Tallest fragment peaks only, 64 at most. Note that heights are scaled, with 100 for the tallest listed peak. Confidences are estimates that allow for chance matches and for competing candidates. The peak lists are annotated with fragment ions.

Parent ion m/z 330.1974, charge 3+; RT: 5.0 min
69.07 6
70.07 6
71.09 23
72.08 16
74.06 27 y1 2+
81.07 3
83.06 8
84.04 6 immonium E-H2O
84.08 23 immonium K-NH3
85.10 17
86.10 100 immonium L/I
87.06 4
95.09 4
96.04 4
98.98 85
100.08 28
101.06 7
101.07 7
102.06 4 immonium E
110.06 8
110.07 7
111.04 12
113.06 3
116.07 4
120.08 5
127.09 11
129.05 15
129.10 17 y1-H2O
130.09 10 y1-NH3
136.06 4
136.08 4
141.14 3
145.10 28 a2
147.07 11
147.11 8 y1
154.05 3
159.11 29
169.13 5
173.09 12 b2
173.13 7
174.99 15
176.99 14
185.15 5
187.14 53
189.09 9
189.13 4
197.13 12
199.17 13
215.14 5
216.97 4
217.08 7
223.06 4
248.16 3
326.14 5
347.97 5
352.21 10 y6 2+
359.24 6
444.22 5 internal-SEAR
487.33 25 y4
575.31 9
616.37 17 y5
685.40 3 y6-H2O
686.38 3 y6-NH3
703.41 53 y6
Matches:
#1 ATLSEARLK: confident, 99%
Modified residues: none; Molecular formula: C42H77N13O14; Monoisotopic mass: 987.5713 Da; Mass error: -0.9 ppm; Share of listed intensity explained: 40%; Backbone bonds with an ion: 5 of 8; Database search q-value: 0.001; Residues whose order the peaks leave open: A1-T2, A6-L8

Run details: This sample is of Homo sapiens origin. Sample details: material: kidney tumour tissue; clinical group: renal cell carcinoma; extract: HLA class I immunopeptides (W6/32 immunoprecipitation); fraction: 11. No digest: the peptides were measured without adding a protease. Instrument | Q Exactive HF.